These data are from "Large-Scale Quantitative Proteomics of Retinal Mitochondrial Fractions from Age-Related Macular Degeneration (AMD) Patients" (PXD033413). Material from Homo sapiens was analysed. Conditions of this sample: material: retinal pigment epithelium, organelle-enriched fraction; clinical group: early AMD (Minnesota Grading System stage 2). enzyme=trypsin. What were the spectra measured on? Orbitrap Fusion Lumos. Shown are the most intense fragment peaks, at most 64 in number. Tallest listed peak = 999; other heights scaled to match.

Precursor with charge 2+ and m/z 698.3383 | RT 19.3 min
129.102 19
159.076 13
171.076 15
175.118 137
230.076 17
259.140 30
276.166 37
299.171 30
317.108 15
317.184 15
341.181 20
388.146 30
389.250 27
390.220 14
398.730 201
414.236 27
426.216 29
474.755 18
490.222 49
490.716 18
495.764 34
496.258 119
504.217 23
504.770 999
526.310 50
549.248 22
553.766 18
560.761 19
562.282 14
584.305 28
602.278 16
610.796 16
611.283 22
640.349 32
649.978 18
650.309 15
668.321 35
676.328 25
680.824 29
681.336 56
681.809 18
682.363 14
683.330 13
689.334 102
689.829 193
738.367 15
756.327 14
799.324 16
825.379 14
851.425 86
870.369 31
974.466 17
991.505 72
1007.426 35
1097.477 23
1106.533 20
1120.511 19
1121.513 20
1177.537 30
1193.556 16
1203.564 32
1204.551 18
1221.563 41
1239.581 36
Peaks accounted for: 175.118 [y1 +R] | 276.166 [y2 +T] | 389.250 [y3 +L] | 526.310 [y4 +H] | 640.349 [y5 +N] | 398.730 [y6^2 +R] | 504.770 [y8^2 +PD] | 562.282 [y9^2 +D] | 159.076 [b2 +AS] | 388.146 [b4 +ND] | 756.327 [b7 +PDR] | 870.369 [b8 +N] | 1007.426 [b9 +H] | 504.217 [b9^2] | 1120.511 [b10 +L] | 560.761 [b10^2] | 1221.563 [b11 +T] | 611.283 [b11^2] | 259.140 [y2-NH3] | 390.220 [y6-NH3^2] | 991.505 [y8-NH3] | 495.764 [y8-H2O^2] | 496.258 [y8-NH3^2] | 1106.533 [y9-NH3] | 553.766 [y9-NH3^2] | 610.796 [y10-NH3^2] | 602.278 [b11-H2O^2] | 689.334 [precursor-H2O^2] | 689.829 [precursor-NH3^2] | 230.076 [int. ND] | 317.108 [int. SND] | 1121.513 [b10+i]
Best candidate: ASNDPDRNHLTR
Confidence in the match: secure
Runners-up: none
Modified residues: none; Elemental formula: C55H90N22O21; Theoretical neutral mass: 1394.6651 Da; Precursor mass error: -2.2 ppm; Intensity explained: 75%; Cleavages seen: 9 of 11; From protein: Basigin (BSG, P35613); Organism: Homo sapiens; Residues the ladder does not order: A1-S2, P5-D6